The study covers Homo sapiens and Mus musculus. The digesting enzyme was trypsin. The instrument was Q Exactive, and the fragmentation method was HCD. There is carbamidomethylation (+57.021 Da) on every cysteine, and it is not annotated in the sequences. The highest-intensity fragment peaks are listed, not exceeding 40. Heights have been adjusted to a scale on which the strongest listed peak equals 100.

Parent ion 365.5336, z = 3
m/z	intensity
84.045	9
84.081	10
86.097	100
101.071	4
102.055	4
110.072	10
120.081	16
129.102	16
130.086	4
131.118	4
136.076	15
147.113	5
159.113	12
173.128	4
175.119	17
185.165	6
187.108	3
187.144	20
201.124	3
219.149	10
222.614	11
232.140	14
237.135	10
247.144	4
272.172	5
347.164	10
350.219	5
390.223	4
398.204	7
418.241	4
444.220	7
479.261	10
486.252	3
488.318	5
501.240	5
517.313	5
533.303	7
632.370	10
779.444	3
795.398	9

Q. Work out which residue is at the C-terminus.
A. Arginine, i.e. R.

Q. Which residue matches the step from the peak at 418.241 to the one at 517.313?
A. The gap is 99.072, which matches valine (V), residue mass 99.068.

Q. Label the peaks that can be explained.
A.
84.081 → immonium K-NH3
86.097 → immonium L/I
136.076 → immonium Y
173.128 → a2
175.119 → y1
201.124 → b2
398.204 → y6 2+
418.241 → y3
517.313 → y4
795.398 → y6

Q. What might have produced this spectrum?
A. LSVYDVKDR
Chance of being right: 99%

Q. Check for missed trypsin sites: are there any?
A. 1 (after K7).

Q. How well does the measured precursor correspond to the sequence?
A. Against the calculated m/z of 365.5329, the error is +2.0 ppm.

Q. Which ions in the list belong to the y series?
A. y1, y3, y4 and y6.

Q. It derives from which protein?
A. Inositol polyphosphate-4-phosphatase type I A (INPP4A, Q96PE3, Homo sapiens), residues 117 to 125 (shared; other genes: 1).